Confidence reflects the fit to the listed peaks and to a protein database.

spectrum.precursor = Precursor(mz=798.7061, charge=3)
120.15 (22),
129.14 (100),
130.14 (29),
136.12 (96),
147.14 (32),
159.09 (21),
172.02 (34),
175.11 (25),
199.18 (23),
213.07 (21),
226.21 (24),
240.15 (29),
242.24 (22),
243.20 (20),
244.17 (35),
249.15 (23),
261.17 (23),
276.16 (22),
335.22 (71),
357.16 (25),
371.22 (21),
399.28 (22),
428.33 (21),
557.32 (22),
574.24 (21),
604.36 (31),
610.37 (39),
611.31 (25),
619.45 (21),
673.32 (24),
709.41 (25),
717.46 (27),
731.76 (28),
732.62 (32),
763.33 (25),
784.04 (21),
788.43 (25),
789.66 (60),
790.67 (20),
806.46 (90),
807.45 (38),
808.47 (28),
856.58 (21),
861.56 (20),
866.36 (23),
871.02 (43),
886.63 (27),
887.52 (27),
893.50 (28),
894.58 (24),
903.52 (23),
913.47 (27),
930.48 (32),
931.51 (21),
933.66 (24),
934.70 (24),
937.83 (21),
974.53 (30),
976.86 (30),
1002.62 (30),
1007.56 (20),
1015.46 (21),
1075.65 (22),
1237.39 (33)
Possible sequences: {"(+57.02)-SNDEAVKELTENNSPVSDFNK": "60%", "anything else": "40%"}
Ion assignments:
F immonium 120.15
y1-H2O 129.14
y1 147.14
y2-NH3 244.17
y2 261.17
b3-NH3 357.16
b5 574.24
y5 610.37
b6 673.32
y6 709.41
y13++ 732.62
y7-H2O or y14-H2O++ 788.43
y7 806.46
y7 iso1 807.45
y15++ 861.56
y8 893.50
b8-NH3 913.47
b8 930.48
b8 iso1 931.51
y9 1007.56

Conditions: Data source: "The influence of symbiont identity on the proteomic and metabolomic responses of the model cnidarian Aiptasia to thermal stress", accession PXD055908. Organism(s): Exaiptasia diaphana. Conditions of this sample: material: host tissue fraction (symbionts removed). Protein cleavage by trypsin. Peptides were fragmented with HCD and the spectra were recorded on Orbitrap Fusion Lumos. MS2 resolution: low (0.5 m/z tolerance).